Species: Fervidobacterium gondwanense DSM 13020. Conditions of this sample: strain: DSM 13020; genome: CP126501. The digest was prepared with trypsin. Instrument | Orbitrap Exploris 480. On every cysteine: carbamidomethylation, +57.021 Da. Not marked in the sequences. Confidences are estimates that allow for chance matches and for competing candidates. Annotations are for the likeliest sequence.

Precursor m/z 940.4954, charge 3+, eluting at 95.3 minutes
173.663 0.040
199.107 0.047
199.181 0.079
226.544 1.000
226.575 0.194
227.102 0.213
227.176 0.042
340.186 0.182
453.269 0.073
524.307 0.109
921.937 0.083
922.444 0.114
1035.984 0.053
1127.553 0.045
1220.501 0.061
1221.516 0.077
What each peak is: 1220.501 y11+, 921.937 y17++, 1127.553 y21++, 227.176 b2+ +II, 453.269 b4+ +PE, 199.181 a2+, 922.444 y17++ isotope
Call: IIPEILALNPDVLVVTGDHSTPCAM(ox)K
Posterior probability: 60%
Observed mass: 2818.464 Da